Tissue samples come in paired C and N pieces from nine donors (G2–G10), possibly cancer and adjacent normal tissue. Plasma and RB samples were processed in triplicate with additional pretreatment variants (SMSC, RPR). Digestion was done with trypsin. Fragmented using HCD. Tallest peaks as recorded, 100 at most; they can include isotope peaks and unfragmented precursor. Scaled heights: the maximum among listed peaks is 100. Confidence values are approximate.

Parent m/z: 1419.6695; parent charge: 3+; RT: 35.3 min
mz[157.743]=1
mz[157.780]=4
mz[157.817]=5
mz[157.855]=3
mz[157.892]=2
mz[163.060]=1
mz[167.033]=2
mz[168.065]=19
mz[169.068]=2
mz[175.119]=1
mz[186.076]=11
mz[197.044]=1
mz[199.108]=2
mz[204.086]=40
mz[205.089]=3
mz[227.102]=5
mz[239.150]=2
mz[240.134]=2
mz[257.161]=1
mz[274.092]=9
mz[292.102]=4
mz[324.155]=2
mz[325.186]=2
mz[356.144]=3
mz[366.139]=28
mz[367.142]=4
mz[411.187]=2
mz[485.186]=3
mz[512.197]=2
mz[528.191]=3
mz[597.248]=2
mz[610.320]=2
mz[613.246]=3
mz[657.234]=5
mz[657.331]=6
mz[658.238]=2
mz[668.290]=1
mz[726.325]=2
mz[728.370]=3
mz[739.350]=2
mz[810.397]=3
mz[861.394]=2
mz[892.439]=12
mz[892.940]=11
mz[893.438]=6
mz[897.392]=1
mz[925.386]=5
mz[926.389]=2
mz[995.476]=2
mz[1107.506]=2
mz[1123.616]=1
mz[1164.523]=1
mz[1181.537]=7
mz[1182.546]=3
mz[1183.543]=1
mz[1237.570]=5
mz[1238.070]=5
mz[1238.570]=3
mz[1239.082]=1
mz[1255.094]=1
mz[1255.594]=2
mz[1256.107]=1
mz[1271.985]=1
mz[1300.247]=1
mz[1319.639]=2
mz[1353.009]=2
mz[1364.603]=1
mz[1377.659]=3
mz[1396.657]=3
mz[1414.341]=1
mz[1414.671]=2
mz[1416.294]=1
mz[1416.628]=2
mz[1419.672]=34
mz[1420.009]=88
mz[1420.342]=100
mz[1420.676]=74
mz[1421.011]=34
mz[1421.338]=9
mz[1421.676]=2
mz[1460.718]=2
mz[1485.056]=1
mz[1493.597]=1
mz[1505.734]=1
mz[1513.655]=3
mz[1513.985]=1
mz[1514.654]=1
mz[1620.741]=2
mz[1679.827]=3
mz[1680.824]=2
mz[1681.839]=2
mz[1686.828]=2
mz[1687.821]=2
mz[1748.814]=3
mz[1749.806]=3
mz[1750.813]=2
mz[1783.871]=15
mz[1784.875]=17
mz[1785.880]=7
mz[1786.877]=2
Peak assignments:
1420.342 precursor+++ 2nd isotope
1420.009 precursor+++ isotope
1420.676 precursor+++ 3rd isotope
1419.672 precursor+++
1784.875 y16 isotope
1783.871 y16
892.439 y16++
892.940 y16++ isotope
1785.880 y16 2nd isotope
1181.537 b12
893.438 y16++ 2nd isotope
1237.570 b24++
1238.070 b24++ isotope
1182.546 b12 isotope
1238.570 b24++ 2nd isotope
613.246 internal PEEEQ
1748.814 b18
810.397 y7
356.144 internal PEE
1749.806 b18 isotope
1377.659 b14
485.186 internal PEEE
1786.877 y16 3rd isotope
726.325 internal PEEEQL
739.350 y6
324.155 internal PPE
1620.741 b16
1255.594 y22++ isotope
239.150 b2-H2O
240.134 b2-NH3
995.476 b10
1686.828 y15
1460.718 y13
325.186 internal PVQ
1750.813 b18 2nd isotope
610.320 y5
597.248 internal PPGSEE
1687.821 y15 isotope
411.187 internal PPES
1183.543 b12 2nd isotope
1255.094 y22++
1256.107 y22++ 2nd isotope
1123.616 y10
1164.523 b12-NH3
1505.734 b15
257.161 b2
1239.082 b24++ 3rd isotope
Best hit: KQPPGSEEAAGEPVQN[Deamidated]GAPEEEQLPPESSYSLLAENSYVK, probability 0.90
Elemental formula: C184H282N46O70
Error: -1.3 ppm
Intensity explained: 64%
Backbone bonds with an ion: 14 of 39
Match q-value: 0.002
Stretches of unproven order: K1-Q2, P3-A10, G11-E12, P13-V14, G17-A18, P19-L24, P26-E27, S28-Y30, S31-L33, N36-K40